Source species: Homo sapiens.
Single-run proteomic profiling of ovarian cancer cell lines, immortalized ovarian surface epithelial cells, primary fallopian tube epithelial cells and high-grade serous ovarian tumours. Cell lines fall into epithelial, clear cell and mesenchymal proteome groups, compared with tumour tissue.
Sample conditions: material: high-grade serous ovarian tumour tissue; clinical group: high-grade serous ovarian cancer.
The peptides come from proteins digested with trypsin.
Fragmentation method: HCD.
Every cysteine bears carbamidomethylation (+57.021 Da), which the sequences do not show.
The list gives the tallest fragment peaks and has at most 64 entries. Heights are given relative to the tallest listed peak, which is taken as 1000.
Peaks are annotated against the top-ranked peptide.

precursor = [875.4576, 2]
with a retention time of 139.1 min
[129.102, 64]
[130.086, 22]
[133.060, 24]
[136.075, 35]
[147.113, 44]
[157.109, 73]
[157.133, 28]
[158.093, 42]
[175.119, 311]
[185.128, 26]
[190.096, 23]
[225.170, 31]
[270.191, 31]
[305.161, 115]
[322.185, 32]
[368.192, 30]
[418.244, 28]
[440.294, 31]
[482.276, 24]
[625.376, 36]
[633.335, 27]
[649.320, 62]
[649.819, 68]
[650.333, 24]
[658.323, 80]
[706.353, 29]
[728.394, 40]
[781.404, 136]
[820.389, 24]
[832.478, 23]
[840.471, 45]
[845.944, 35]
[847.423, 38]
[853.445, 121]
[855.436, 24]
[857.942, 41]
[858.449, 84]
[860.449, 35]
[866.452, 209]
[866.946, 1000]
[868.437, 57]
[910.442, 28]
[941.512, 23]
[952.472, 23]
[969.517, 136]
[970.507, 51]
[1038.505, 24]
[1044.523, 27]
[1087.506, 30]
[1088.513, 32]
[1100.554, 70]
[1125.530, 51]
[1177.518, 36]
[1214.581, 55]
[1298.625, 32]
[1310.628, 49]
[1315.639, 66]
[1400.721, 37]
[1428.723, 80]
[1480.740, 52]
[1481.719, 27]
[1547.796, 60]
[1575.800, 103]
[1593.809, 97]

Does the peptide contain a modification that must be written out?
No, none.

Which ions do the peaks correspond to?
y1-18	157.109
y1-17	158.093
y1	175.119
b2	270.191
y2-17	305.161
y2	322.185
y3-17	418.244
b4	440.294
b6	625.376
y5-17	633.335
b12-18^2+	649.320
b12-17^2+	649.819
b12^2+	658.323
b13-17^2+	706.353
y6	781.404
b8	840.471
parent-18^2+	866.452
parent-17^2+	866.946
y7	910.442
a9	941.512
b9-17	952.472
b9	969.517
y8	1038.505
b10	1100.554
y9	1125.530
b11	1214.581
b12-17	1298.625
y11	1310.628
b12	1315.639
a13	1400.721
b13	1428.723
y13	1480.740
a14	1547.796
b14	1575.800
y14	1593.809

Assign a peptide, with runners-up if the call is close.
RLGIGQSQEMNTLFR (high, 99%)

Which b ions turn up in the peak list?
b2, b4, b6, b8, b9, b10, b11, b12, b13 and b14.

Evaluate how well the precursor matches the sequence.
With a calculated m/z of 875.4569, the error comes to +0.8 ppm.

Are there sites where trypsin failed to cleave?
The sequence shows 1: after R1.